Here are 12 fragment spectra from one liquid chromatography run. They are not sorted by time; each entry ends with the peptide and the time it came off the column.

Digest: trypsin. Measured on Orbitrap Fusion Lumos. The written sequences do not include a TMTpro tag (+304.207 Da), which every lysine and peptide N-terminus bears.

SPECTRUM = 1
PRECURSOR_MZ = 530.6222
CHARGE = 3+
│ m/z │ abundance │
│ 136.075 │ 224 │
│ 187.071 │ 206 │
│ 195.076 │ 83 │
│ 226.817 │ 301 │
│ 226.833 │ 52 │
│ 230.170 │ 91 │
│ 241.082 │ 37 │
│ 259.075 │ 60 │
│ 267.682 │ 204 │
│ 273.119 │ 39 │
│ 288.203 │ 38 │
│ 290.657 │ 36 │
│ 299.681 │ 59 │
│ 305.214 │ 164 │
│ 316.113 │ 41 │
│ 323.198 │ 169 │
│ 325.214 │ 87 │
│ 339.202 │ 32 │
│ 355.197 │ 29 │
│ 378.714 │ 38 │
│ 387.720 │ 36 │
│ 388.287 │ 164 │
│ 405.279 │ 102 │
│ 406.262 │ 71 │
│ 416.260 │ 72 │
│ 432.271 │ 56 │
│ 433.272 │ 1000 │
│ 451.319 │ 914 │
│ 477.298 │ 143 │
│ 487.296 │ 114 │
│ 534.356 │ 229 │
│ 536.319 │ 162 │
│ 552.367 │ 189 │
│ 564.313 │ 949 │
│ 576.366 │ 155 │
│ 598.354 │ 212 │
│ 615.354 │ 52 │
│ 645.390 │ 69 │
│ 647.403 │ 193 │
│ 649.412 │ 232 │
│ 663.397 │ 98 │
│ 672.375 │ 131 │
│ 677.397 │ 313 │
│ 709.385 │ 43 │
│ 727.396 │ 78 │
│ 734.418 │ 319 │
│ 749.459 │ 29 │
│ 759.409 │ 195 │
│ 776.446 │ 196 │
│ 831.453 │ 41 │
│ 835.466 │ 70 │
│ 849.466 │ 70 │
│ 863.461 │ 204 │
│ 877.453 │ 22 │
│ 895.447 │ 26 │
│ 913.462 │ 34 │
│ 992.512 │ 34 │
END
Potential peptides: {"QMLGEEM(ox)K": "secure"}
Interpreted peaks:
| m/z | ion |
|---|---|
| 451.32 | y1 |
| 598.35 | y2 |
| 299.68 | y2++ |
| 727.40 | y3 |
| 913.46 | y5 |
| 433.27 | b1 |
| 564.31 | b2 |
| 677.40 | b3 |
| 734.42 | b4 |
| 863.46 | b5 |
| 992.51 | b6 |
| 534.36 | y2-CH4SO |
| 267.68 | y2-CH4SO++ |
| 663.40 | y3-CH4SO |
| 709.39 | y3-H2O |
| 355.20 | y3-H2O++ |
| 849.47 | y5-CH4SO |
| 895.45 | y5-H2O |
| 405.28 | a1 |
| 536.32 | a2 |
| 835.47 | a5 |
| 187.07 | internal GE |
| 316.11 | internal GEE |
| 305.21 | whole tag |
RT (min): 51.1

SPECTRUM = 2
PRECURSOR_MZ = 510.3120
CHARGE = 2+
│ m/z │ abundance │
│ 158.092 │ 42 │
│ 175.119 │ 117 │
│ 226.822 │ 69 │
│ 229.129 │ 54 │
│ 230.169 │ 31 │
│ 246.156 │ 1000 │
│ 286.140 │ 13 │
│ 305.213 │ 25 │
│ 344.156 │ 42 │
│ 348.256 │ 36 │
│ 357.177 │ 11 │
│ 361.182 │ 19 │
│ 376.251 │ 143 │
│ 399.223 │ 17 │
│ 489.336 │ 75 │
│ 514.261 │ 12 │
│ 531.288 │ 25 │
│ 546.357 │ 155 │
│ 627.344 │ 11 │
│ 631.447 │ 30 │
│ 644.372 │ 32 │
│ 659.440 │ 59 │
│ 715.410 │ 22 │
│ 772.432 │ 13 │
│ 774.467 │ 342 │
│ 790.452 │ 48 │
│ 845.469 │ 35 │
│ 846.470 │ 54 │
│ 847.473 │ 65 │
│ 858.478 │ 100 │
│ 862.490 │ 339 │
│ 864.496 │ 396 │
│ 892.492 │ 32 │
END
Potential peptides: {"ALGIDAR": "secure"}
Interpreted peaks:
| m/z | ion |
|---|---|
| 175.12 | y1 |
| 246.16 | y2 |
| 361.18 | y3 |
| 531.29 | y5 |
| 644.37 | y6 |
| 376.25 | b1 |
| 489.34 | b2 |
| 546.36 | b3 |
| 659.44 | b4 |
| 774.47 | b5 |
| 158.09 | y1-NH3 |
| 229.13 | y2-NH3 |
| 344.16 | y3-NH3 |
| 514.26 | y5-NH3 |
| 627.34 | y6-NH3 |
| 348.26 | a1 |
| 631.45 | a4 |
| 286.14 | internal GID |
| 357.18 | internal GIDA |
| 399.22 | internal LGID |
| 305.21 | whole tag |
RT (min): 49.2

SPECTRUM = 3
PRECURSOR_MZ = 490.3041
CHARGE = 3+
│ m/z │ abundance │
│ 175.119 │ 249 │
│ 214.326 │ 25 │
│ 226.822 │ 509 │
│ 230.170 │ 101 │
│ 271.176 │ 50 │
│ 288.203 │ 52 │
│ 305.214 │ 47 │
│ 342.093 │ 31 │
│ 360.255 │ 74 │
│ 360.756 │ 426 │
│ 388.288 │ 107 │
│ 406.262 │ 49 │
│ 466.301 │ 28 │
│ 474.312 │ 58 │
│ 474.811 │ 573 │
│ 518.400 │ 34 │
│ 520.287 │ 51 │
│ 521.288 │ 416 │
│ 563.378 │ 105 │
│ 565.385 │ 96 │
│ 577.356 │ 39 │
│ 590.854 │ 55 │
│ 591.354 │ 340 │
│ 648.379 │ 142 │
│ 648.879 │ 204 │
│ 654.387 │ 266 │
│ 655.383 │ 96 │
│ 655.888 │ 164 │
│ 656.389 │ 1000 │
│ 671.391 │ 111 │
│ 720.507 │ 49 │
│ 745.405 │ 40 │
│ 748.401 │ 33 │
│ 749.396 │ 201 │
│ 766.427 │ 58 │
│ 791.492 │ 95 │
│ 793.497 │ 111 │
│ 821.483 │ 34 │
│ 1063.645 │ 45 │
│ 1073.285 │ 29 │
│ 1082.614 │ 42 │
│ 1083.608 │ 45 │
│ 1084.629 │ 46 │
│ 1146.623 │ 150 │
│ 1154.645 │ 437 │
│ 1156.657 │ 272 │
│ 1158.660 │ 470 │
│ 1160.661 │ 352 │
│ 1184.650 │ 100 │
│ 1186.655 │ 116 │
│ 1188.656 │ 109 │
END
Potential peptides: {"TDIDKIR": "probable"}
Interpreted peaks:
| m/z | ion |
|---|---|
| 175.12 | y1 |
| 288.20 | y2 |
| 720.51 | y3 |
| 360.76 | y3++ |
| 474.81 | y5++ |
| 1063.65 | y6 |
| 406.26 | b1 |
| 521.29 | b2 |
| 749.40 | b4 |
| 591.35 | b5++ |
| 271.18 | y2-NH3 |
| 466.30 | y5-NH3++ |
| 305.21 | whole tag |
RT (min): 47.4

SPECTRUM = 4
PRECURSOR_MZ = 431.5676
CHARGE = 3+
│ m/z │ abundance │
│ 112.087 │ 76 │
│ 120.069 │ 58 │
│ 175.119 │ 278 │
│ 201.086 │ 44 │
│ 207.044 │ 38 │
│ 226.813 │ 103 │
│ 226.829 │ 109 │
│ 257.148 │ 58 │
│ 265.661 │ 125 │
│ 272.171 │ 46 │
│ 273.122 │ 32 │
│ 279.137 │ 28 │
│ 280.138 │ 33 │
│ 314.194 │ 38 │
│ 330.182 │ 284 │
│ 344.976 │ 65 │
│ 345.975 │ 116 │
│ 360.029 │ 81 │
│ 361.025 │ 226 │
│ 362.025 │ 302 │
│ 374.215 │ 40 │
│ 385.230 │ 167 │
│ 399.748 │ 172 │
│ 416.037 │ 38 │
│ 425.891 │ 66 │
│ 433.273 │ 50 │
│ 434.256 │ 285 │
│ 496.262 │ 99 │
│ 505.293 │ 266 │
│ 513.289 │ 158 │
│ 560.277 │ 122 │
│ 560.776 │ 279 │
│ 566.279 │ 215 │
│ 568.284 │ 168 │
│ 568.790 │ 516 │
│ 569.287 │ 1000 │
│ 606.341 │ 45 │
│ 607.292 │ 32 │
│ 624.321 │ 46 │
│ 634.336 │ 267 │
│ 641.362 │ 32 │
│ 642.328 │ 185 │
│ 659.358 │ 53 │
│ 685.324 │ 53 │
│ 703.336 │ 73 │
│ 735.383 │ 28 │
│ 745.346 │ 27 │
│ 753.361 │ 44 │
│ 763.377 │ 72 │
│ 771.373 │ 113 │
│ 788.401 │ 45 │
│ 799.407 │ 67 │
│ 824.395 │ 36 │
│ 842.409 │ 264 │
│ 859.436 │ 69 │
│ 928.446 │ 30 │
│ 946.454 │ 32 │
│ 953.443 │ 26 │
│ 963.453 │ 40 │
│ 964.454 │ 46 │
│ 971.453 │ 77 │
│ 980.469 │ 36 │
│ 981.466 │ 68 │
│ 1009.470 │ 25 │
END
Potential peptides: {"EAEEQARR": "secure"}
Interpreted peaks:
| m/z | ion |
|---|---|
| 175.12 | y1 |
| 265.66 | y4++ |
| 659.36 | y5 |
| 330.18 | y5++ |
| 788.40 | y6 |
| 859.44 | y7 |
| 434.26 | b1 |
| 505.29 | b2 |
| 634.34 | b3 |
| 763.38 | b4 |
| 314.19 | y2-NH3 |
| 385.23 | y3-NH3 |
| 513.29 | y4-NH3 |
| 257.15 | y4-NH3++ |
| 642.33 | y5-NH3 |
| 771.37 | y6-NH3 |
| 842.41 | y7-NH3 |
| 606.34 | a3 |
| 735.38 | a4 |
| 425.89 | precursor-NH3+++ |
| 112.09 | immonium R-NH3 |
RT (min): 20.0

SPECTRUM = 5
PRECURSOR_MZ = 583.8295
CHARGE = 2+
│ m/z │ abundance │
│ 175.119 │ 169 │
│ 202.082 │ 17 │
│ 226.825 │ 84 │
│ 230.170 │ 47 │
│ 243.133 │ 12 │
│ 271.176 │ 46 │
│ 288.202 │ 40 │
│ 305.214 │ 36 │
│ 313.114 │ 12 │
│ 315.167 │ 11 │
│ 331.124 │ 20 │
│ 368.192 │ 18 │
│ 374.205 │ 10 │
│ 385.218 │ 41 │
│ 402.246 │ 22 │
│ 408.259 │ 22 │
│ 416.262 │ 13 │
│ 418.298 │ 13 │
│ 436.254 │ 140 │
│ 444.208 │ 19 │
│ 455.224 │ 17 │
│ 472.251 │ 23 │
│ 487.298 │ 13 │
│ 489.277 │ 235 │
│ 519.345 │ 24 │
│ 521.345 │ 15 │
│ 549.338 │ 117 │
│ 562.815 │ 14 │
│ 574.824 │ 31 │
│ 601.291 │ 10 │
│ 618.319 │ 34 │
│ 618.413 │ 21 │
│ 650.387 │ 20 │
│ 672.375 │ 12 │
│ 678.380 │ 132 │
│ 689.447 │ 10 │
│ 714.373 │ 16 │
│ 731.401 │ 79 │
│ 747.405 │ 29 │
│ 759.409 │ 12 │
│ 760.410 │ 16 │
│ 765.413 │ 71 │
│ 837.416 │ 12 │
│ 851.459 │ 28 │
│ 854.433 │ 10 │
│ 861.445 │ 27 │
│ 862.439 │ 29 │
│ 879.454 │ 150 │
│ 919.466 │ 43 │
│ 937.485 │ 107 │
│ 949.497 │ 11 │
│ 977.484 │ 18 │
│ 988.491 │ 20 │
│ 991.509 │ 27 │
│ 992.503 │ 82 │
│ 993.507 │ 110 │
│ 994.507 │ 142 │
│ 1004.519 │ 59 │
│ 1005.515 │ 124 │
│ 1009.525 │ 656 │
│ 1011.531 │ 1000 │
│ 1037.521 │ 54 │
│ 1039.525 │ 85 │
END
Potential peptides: {"MIESNLR": "secure"}
Interpreted peaks:
| m/z | ion |
|---|---|
| 175.12 | y1 |
| 288.20 | y2 |
| 402.25 | y3 |
| 489.28 | y4 |
| 618.32 | y5 |
| 731.40 | y6 |
| 436.25 | b1 |
| 549.34 | b2 |
| 678.38 | b3 |
| 765.41 | b4 |
| 879.45 | b5 |
| 271.18 | y2-NH3 |
| 385.22 | y3-NH3 |
| 472.25 | y4-NH3 |
| 601.29 | y5-NH3 |
| 714.37 | y6-NH3 |
| 747.41 | b4-H2O |
| 861.45 | b5-H2O |
| 408.26 | a1 |
| 521.35 | a2 |
| 650.39 | a3 |
| 851.46 | a5 |
| 574.82 | precursor-H2O++ |
| 313.11 | internal ESN-H2O |
| 315.17 | internal SNL |
| 331.12 | internal ESN |
| 444.21 | internal IESN |
| 305.21 | whole tag |
Probable second peptide in the scan: ITVAGGGESGQAGAIR/3 at m/z 583.32, with y4 416.26, y5 487.30, b2 519.35, b3 618.41, y7 672.38, b4 689.45, y8 759.41
RT (min): 51.7

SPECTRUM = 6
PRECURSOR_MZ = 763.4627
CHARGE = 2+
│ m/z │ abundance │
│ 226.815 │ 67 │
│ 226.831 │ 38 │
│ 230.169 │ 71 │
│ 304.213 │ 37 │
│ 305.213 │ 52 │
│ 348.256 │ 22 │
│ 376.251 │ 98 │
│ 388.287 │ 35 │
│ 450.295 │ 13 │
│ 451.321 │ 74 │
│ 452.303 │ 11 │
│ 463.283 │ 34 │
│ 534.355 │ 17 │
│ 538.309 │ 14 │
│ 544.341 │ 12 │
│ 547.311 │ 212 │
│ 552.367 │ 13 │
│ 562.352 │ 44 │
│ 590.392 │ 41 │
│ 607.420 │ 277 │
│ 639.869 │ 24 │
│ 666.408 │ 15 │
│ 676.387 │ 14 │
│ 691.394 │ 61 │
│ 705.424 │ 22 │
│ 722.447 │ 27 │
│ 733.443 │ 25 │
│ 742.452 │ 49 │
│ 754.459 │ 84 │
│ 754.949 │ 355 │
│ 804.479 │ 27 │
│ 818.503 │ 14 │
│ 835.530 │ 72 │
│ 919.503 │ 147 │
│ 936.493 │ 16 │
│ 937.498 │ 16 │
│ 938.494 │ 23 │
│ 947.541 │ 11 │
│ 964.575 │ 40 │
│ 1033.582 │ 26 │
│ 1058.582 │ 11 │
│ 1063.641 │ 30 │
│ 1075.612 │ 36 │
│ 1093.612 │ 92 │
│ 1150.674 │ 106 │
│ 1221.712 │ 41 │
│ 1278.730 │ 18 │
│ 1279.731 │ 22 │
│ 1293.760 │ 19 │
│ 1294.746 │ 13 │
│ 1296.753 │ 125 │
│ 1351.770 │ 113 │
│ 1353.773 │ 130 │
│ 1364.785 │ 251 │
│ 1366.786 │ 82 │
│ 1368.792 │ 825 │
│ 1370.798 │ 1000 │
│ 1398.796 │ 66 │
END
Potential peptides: {"ASVEIDRK": "secure"}
Interpreted peaks:
| m/z | ion |
|---|---|
| 451.32 | y1 |
| 607.42 | y2 |
| 722.45 | y3 |
| 835.53 | y4 |
| 964.58 | y5 |
| 1063.64 | y6 |
| 1150.67 | y7 |
| 376.25 | b1 |
| 463.28 | b2 |
| 562.35 | b3 |
| 691.39 | b4 |
| 804.48 | b5 |
| 919.50 | b6 |
| 1075.61 | b7 |
| 538.31 | b7++ |
| 590.39 | y2-NH3 |
| 705.42 | y3-NH3 |
| 818.50 | y4-NH3 |
| 947.54 | y5-NH3 |
| 544.34 | b3-H2O |
| 1058.58 | b7-NH3 |
| 348.26 | a1 |
| 534.36 | a3 |
| 754.46 | precursor-H2O++ |
| 754.95 | precursor-NH3++ |
| 305.21 | whole tag |
RT (min): 44.5

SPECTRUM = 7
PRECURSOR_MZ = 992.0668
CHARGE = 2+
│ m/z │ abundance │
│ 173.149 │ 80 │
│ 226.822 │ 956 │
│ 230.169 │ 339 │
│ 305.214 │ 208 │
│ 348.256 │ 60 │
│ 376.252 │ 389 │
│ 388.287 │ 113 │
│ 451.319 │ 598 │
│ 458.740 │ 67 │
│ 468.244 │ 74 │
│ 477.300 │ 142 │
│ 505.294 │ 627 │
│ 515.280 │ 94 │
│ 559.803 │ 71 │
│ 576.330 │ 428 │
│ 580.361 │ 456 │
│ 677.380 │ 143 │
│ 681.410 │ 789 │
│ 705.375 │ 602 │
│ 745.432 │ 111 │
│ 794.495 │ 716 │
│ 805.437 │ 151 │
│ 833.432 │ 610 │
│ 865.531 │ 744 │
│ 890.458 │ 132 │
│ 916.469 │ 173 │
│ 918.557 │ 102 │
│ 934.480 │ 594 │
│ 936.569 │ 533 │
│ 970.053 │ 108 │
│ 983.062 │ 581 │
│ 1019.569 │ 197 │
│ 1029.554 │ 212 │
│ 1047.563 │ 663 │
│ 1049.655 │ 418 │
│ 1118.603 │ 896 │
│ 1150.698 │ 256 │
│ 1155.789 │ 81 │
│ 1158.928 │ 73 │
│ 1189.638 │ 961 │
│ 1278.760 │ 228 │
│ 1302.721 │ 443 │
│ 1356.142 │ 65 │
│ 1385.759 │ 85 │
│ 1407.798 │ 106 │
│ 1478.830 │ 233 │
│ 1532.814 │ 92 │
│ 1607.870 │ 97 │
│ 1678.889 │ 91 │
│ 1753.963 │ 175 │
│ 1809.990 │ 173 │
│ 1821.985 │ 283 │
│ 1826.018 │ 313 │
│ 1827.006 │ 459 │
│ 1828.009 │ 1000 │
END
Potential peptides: {"AEAEQTLAALTEK": "secure"}
Interpreted peaks:
| m/z | ion |
|---|---|
| 451.32 | y1 |
| 580.36 | y2 |
| 681.41 | y3 |
| 794.50 | y4 |
| 865.53 | y5 |
| 936.57 | y6 |
| 1049.66 | y7 |
| 1150.70 | y8 |
| 1278.76 | y9 |
| 1407.80 | y10 |
| 1478.83 | y11 |
| 1607.87 | y12 |
| 376.25 | b1 |
| 505.29 | b2 |
| 576.33 | b3 |
| 705.38 | b4 |
| 833.43 | b5 |
| 934.48 | b6 |
| 1047.56 | b7 |
| 1118.60 | b8 |
| 1189.64 | b9 |
| 1302.72 | b10 |
| 1532.81 | b12 |
| 918.56 | y6-H2O |
| 916.47 | b6-H2O |
| 1029.55 | b7-H2O |
| 1385.76 | b11-H2O |
| 348.26 | a1 |
| 477.30 | a2 |
| 677.38 | a4 |
| 805.44 | a5 |
| 1019.57 | a7 |
| 983.06 | precursor-H2O++ |
| 305.21 | whole tag |
RT (min): 78.5

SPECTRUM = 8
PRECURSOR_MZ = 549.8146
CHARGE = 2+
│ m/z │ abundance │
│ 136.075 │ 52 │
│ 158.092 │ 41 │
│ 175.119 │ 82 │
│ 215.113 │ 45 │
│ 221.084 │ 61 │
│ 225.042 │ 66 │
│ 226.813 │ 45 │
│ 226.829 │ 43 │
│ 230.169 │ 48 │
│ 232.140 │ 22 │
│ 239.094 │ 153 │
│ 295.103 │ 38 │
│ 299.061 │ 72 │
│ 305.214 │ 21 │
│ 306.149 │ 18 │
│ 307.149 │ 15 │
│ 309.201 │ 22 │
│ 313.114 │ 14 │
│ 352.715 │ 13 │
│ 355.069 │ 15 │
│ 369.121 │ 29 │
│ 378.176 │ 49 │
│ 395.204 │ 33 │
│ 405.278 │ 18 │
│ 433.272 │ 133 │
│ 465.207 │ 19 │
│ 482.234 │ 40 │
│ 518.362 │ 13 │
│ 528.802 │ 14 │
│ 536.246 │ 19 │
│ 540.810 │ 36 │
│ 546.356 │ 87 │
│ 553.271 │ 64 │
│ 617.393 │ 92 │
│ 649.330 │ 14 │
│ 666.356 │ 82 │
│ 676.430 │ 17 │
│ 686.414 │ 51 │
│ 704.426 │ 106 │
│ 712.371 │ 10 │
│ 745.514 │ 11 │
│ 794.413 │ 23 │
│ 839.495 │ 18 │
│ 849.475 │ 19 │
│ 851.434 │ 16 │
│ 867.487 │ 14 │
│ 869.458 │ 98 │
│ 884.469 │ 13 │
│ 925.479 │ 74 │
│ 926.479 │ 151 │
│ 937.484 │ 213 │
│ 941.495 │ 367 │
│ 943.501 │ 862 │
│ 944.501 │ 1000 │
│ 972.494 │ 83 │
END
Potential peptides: {"QIASYGR": "secure"}
Interpreted peaks:
| m/z | ion |
|---|---|
| 175.12 | y1 |
| 232.14 | y2 |
| 395.20 | y3 |
| 482.23 | y4 |
| 553.27 | y5 |
| 666.36 | y6 |
| 433.27 | b1 |
| 546.36 | b2 |
| 617.39 | b3 |
| 704.43 | b4 |
| 867.49 | b5 |
| 158.09 | y1-NH3 |
| 215.11 | y2-NH3 |
| 378.18 | y3-NH3 |
| 465.21 | y4-NH3 |
| 536.25 | y5-NH3 |
| 649.33 | y6-NH3 |
| 686.41 | b4-H2O |
| 849.48 | b5-H2O |
| 405.28 | a1 |
| 518.36 | a2 |
| 676.43 | a4 |
| 839.50 | a5 |
| 540.81 | precursor-H2O++ |
| 136.08 | immonium Y |
| 305.21 | whole tag |
RT (min): 39.5

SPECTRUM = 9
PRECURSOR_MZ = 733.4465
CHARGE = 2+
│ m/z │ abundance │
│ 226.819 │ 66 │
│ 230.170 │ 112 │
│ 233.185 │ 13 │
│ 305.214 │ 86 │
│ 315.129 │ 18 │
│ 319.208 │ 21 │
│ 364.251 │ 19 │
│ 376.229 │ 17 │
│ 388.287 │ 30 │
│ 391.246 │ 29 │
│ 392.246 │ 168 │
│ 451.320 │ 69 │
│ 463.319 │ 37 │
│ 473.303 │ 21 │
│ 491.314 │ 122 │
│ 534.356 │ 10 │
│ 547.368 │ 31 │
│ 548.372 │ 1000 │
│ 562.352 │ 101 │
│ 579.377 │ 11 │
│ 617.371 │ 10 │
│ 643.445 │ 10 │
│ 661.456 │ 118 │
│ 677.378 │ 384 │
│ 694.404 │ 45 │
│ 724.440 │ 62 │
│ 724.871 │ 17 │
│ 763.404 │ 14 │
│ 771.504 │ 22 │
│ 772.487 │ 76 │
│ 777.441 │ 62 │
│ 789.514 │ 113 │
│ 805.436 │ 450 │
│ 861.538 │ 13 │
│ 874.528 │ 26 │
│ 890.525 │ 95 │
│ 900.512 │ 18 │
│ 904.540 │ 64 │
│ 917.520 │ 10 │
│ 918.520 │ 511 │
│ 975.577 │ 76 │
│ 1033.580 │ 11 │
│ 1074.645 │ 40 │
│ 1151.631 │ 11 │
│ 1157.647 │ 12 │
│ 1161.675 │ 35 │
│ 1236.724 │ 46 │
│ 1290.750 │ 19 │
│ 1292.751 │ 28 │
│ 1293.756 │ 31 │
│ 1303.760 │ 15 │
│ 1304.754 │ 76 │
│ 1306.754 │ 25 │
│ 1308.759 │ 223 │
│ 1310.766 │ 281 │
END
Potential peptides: {"SVADQLPK": "secure"}
Interpreted peaks:
| m/z | ion |
|---|---|
| 451.32 | y1 |
| 548.37 | y2 |
| 661.46 | y3 |
| 789.51 | y4 |
| 904.54 | y5 |
| 975.58 | y6 |
| 1074.65 | y7 |
| 392.25 | b1 |
| 491.31 | b2 |
| 562.35 | b3 |
| 677.38 | b4 |
| 805.44 | b5 |
| 918.52 | b6 |
| 643.45 | y3-H2O |
| 771.50 | y4-H2O |
| 772.49 | y4-NH3 |
| 473.30 | b2-H2O |
| 900.51 | b6-H2O |
| 364.25 | a1 |
| 463.32 | a2 |
| 534.36 | a3 |
| 777.44 | a5 |
| 890.53 | a6 |
| 724.44 | precursor-H2O++ |
| 315.13 | internal ADQ |
| 305.21 | whole tag |
RT (min): 55.1

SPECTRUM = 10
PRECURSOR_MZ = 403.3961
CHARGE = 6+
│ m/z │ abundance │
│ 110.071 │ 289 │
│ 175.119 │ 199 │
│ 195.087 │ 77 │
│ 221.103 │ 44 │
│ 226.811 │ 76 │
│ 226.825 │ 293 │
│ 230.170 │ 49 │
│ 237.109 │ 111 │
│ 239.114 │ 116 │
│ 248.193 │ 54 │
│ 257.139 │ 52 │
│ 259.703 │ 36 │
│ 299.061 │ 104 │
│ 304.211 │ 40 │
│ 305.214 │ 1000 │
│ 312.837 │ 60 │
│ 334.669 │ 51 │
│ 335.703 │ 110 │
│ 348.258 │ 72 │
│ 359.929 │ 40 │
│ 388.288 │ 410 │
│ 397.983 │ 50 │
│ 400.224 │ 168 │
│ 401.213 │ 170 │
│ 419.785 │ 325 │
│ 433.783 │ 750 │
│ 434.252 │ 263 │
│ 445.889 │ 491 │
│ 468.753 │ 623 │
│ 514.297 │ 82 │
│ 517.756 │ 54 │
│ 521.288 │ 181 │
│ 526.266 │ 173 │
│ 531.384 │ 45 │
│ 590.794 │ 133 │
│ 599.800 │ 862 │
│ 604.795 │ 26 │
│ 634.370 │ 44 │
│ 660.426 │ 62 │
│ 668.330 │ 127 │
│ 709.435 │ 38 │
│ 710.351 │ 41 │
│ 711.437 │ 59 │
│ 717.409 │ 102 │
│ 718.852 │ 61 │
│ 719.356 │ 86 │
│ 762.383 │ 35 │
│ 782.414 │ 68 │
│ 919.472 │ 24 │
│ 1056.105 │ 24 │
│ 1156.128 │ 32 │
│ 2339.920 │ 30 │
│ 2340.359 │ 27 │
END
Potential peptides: {"EKITHFDHERIPER": "secure"}
Interpreted peaks:
| m/z | ion |
|---|---|
| 175.12 | y1 |
| 401.21 | y3 |
| 514.30 | y4 |
| 335.70 | y5++ |
| 400.22 | y6++ |
| 468.75 | y7++ |
| 312.84 | y7+++ |
| 526.27 | y8++ |
| 599.80 | y9++ |
| 668.33 | y10++ |
| 445.89 | y10+++ |
| 718.85 | y11++ |
| 434.25 | b1 |
| 433.78 | b2++ |
| 782.41 | y6-NH3 |
| 919.47 | y7-NH3 |
| 517.76 | y8-NH3++ |
| 590.79 | y9-H2O++ |
| 221.10 | internal TH-H2O |
| 239.11 | internal TH |
| 110.07 | immonium H |
| 305.21 | whole tag |
| 719.36 | y11++ 13C |
RT (min): 45.9

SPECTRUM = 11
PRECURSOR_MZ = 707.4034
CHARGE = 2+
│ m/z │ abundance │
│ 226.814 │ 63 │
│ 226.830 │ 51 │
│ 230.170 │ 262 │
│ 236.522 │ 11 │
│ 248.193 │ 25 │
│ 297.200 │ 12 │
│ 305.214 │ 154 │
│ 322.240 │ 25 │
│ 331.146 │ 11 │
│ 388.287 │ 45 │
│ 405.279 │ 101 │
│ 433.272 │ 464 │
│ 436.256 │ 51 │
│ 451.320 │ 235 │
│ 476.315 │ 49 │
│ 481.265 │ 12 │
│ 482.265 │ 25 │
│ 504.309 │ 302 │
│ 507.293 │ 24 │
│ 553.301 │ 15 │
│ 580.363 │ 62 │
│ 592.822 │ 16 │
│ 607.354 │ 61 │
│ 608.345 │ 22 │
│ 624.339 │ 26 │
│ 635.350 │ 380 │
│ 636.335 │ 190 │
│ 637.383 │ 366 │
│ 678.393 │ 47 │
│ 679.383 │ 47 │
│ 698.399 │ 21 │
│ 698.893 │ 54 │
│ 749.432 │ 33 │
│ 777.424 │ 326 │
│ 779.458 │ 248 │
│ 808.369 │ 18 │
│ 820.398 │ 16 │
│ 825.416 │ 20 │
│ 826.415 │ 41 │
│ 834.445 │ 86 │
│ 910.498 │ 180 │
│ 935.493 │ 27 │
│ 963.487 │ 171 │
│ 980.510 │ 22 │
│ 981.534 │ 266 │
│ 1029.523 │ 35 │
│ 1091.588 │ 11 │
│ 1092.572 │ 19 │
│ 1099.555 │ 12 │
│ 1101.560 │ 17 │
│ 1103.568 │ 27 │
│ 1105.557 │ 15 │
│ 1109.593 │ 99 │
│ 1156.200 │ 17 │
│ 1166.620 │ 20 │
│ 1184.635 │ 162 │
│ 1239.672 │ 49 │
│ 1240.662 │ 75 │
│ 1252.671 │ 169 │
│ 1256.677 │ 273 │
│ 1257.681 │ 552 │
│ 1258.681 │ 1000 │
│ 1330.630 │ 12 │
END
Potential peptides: {"QAMAAGEK": "secure"}
Interpreted peaks:
| m/z | ion |
|---|---|
| 451.32 | y1 |
| 580.36 | y2 |
| 637.38 | y3 |
| 779.46 | y5 |
| 910.50 | y6 |
| 981.53 | y7 |
| 433.27 | b1 |
| 504.31 | b2 |
| 635.35 | b3 |
| 777.42 | b5 |
| 834.45 | b6 |
| 963.49 | b7 |
| 482.27 | y7-H2O++ |
| 405.28 | a1 |
| 476.32 | a2 |
| 607.35 | a3 |
| 749.43 | a5 |
| 935.49 | a7 |
| 698.40 | precursor-H2O++ |
| 698.89 | precursor-NH3++ |
| 305.21 | whole tag |
RT (min): 40.9

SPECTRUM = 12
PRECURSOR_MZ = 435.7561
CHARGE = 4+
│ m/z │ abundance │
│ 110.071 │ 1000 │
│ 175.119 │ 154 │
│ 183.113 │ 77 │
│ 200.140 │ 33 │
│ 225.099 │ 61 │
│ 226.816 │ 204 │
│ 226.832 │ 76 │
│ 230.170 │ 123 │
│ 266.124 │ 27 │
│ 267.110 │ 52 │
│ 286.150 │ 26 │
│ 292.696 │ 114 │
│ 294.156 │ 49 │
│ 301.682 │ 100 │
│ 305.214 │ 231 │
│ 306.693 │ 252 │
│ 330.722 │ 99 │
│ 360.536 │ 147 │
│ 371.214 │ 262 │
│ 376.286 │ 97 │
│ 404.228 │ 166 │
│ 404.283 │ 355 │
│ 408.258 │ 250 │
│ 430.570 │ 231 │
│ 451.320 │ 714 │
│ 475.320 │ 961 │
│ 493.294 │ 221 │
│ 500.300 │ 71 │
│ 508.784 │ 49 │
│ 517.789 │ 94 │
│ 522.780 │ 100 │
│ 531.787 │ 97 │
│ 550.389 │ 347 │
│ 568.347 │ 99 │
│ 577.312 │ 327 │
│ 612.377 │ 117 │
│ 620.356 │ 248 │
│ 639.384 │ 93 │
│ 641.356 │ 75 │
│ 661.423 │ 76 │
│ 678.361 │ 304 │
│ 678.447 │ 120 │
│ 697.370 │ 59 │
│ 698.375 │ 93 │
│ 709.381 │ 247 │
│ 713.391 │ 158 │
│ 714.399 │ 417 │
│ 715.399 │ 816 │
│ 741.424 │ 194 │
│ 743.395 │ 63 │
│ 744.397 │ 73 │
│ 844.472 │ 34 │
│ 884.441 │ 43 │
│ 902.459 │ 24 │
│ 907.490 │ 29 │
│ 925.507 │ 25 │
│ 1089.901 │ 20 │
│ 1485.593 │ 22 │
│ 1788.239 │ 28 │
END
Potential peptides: {"VAHEPSHQVK": "secure"}
Interpreted peaks:
| m/z | ion |
|---|---|
| 451.32 | y1 |
| 550.39 | y2 |
| 678.45 | y3 |
| 408.26 | y4++ |
| 500.30 | y6++ |
| 404.28 | b1 |
| 475.32 | b2 |
| 612.38 | b3 |
| 306.69 | b3++ |
| 741.42 | b4 |
| 371.21 | b4++ |
| 925.51 | b6 |
| 531.79 | b7++ |
| 430.57 | b9+++ |
| 661.42 | y3-NH3 |
| 907.49 | b6-H2O |
| 522.78 | b7-H2O++ |
| 376.29 | a1 |
| 225.10 | internal SH |
| 266.12 | internal HQ |
| 267.11 | internal HE |
| 110.07 | immonium H |
| 305.21 | whole tag |
RT (min): 32.1